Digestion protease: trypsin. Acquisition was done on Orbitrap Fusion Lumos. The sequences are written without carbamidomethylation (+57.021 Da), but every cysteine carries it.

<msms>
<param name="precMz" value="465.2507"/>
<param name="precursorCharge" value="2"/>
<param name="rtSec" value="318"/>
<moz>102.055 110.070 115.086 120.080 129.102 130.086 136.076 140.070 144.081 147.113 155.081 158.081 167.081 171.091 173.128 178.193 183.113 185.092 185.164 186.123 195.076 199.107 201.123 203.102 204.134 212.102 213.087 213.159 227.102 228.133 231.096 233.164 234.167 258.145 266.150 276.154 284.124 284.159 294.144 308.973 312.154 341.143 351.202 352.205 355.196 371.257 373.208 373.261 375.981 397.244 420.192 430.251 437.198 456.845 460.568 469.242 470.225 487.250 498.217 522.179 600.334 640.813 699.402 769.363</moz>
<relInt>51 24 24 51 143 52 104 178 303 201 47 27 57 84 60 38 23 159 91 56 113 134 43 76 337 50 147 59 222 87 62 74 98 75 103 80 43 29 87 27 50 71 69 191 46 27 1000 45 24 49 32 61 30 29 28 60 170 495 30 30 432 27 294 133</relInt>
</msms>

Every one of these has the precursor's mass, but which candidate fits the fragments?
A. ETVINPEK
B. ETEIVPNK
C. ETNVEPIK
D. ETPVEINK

ETVINPEK (A). Matched b and y ions: 7 for A, 3 for B, 3 for C and 3 for D.

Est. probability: 99%
Fragment ions: 102.055: a1, 129.102: y1-H2O, 130.086: y1-NH3, 147.113: y1, 173.128: int(TV-CO), 183.113: int(TV-H2O), 185.164: int(VI-CO), 199.107: int(PE-CO), 201.123: int(TV), 203.102: a2, 212.102: int(NP), 213.087: b2-H2O, 213.159: int(VI), 227.102: int(PE), 228.133: int(IN), 231.096: b2, 258.145: y2-H2O, 276.154: y2, 312.154: b3-H2O, 341.143: int(NPE), 355.196: y3-H2O, 373.208: y3, 469.242: y4-H2O, 470.225: y4-NH3, 487.250: y4, 600.334: y5, 699.402: y6